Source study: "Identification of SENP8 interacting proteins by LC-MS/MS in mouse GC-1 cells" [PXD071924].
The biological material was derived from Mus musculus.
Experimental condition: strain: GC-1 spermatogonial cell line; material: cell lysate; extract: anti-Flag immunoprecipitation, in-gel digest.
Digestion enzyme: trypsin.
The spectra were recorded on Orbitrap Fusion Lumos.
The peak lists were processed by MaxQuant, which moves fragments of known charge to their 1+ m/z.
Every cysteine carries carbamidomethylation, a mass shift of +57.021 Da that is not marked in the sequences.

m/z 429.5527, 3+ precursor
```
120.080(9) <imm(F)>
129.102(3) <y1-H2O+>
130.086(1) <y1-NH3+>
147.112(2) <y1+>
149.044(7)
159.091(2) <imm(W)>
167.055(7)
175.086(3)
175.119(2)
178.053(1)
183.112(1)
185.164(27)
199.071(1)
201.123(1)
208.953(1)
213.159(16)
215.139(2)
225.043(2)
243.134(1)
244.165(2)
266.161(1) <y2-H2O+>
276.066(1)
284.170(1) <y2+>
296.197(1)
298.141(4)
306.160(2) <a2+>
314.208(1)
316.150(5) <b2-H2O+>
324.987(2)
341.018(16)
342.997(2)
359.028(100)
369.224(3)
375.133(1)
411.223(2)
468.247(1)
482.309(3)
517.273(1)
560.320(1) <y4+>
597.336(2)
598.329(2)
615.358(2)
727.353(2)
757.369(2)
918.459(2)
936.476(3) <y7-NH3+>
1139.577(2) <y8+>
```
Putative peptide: FWQQHYLHK
How sure: 90%
Alternatives: n/a
Mass error: +0.5 ppm; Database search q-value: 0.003; From protein: Short transient receptor potential channel 4-associated protein (Trpc4ap, Q9JLV2); Organism: Mus musculus; Observed mass: 1285.636 Da